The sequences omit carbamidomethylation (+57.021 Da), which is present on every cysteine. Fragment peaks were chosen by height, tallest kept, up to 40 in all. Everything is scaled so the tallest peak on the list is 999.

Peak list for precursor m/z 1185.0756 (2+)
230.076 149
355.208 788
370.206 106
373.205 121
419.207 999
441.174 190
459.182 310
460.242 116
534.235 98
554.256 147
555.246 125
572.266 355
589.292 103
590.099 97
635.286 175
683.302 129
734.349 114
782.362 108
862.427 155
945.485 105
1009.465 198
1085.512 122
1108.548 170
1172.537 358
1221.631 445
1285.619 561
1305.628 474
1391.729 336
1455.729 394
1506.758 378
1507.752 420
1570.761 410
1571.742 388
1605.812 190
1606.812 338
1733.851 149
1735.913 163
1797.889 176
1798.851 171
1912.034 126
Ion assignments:
y3	419.207
y4	534.235
y5	635.286
y6	734.349
y8	1009.465
y9	1172.537
y10	1285.619
y12	1455.729
y13	1570.761
y15	1797.889
b2	230.076
b4	459.182
b5	572.266
b13	1507.752
y3-CH4SO	355.208
y9-CH4SO	1108.548
y10-CH4SO	1221.631
y12-CH4SO	1391.729
y13-CH4SO	1506.758
b4-H2O	441.174
b5-H2O	554.256
b5-NH3	555.246
b6-NH3	683.302
b7-NH3	782.362
int. QLQ	370.206
Putative peptide: DNTQLQVDGILYFQVTDPM[+15.9949]R
Posterior probability: 0.99
Chemical formula: C103H161N27O35S
Calculated monoisotopic mass: 2368.1369 Da
Precursor mass error: -0.1 ppm
Intensity explained: 73%
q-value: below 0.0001
From protein: Putative membrane protein with protease subunit (Bd2675, Q6MJU3)
Protein positions: 82-101
Precursor neutral mass: 2368.137 Da

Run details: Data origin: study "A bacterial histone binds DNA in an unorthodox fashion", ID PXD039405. Recorded for this sample: organism: Bdellovibrio bacteriovorus; material: cells; extract: whole cell extract; method: Q Exactive, HCD, 120 min gradient. The proteins were cleaved with trypsin. Ions fragmented via HCD.